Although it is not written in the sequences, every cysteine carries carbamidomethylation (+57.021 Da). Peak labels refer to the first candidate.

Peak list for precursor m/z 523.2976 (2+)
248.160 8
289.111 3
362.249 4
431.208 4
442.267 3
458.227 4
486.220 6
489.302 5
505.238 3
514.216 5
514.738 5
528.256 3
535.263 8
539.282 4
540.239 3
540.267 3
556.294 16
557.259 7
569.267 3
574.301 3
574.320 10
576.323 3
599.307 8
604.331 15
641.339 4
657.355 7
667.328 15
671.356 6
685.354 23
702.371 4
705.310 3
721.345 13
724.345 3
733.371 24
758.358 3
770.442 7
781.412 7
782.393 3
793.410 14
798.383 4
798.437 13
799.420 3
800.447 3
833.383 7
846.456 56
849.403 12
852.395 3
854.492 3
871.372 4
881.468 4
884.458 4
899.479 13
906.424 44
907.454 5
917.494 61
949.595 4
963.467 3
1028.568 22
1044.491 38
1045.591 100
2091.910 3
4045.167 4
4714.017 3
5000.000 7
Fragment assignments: 248.16 y2 +TK; 489.30 y4 +QI; 604.33 y5 +D; 733.37 y6 +E; 846.46 y7 +L; 917.49 y8 +A; 442.27 b4; 685.35 b6 +DQ; 798.44 b7 +I; 899.48 b8 +T; 539.28 b5-H2O; 540.27 b5-NH3; 781.41 b7-NH3; 881.47 b8-H2O; 657.36 a6; 770.44 a7; 1045.59 p; 458.23 internal-DQIT; 486.22 internal-LEDQ
Candidate: KALEDQITK, probability 99%
Modified residues: none | Calculated monoisotopic mass: 1044.5815 Da | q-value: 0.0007 | Order not shown by the fragments: none

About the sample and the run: The sample is from Adineta vaga. Sample details: material: whole animal soluble protein extract. The proteins underwent trypsin digestion. Tandem mass spectra were obtained on timsTOF Pro.